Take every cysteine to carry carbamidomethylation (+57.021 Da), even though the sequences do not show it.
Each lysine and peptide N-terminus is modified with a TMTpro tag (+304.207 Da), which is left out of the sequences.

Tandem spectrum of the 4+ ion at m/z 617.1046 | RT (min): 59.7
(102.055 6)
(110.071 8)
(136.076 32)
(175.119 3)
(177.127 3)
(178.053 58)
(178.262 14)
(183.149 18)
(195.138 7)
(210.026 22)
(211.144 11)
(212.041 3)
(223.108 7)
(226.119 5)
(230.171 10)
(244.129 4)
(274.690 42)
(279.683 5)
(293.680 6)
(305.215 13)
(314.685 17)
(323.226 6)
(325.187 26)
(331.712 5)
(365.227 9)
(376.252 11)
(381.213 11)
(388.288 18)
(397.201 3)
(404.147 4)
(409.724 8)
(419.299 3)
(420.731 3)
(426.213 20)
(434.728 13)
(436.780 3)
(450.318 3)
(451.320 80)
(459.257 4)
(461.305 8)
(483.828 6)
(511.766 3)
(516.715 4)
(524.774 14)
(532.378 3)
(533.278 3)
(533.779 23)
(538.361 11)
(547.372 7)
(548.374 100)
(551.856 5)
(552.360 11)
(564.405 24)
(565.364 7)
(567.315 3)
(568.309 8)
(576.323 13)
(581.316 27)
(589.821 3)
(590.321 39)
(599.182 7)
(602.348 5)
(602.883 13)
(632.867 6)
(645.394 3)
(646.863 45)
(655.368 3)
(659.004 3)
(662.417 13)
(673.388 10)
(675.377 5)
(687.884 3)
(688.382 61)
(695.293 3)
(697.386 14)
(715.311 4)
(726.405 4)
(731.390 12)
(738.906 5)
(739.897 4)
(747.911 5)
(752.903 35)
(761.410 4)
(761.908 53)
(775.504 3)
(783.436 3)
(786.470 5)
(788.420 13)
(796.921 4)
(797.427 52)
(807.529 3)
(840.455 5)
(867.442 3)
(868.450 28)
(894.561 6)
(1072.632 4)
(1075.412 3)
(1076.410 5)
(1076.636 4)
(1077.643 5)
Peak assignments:
* 451.320 = y1 +K
* 548.374 = y2 +P
* 274.690 = y2 2+
* 662.417 = y3 +N
* 331.712 = y3 2+
* 775.504 = y4 +L
* 436.780 = y5 2+ +P
* 1072.632 = y7 +EA
* 376.252 = b1 +A
* 602.348 = b3 +PE
* 731.390 = b4 +E
* 868.450 = b5 +H
* 434.728 = b5 2+
* 533.779 = b7 2+ +PT
* 590.321 = b8 2+ +L
* 646.863 = b9 2+ +L
* 697.386 = b10 2+ +T
* 761.908 = b11 2+ +E
* 797.427 = b12 2+ +A
* 645.394 = y3-NH3
* 524.774 = b7-H2O 2+
* 581.316 = b8-H2O 2+
* 688.382 = b10-H2O 2+
* 752.903 = b11-H2O 2+
* 788.420 = b12-H2O 2+
* 840.455 = a5
* 183.149 = internal-PL-CO
* 211.144 = internal-PL
* 325.187 = internal-PLN
* 655.368 = internal-PTLLTE
* 102.055 = imm E
* 110.071 = imm H
* 305.215 = whole tag
Proposed peptides:
  APEEHPTLLTEAPLNPK	0.99
Elemental formula: C99[13C]14H183N23[15N]4O33
Monoisotopic mass: 2464.3823 Da
Intensity explained: 60%
Backbone bonds with an ion: 14 of 16
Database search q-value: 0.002
Cleavage: one end was not made by the enzyme

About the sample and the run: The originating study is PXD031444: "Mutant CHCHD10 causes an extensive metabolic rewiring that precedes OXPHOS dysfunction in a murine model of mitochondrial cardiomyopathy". Sample: Mus musculus. Recorded for this sample: material: heart. The enzyme used for digestion was trypsin. Acquisition: HCD on Orbitrap Fusion Lumos.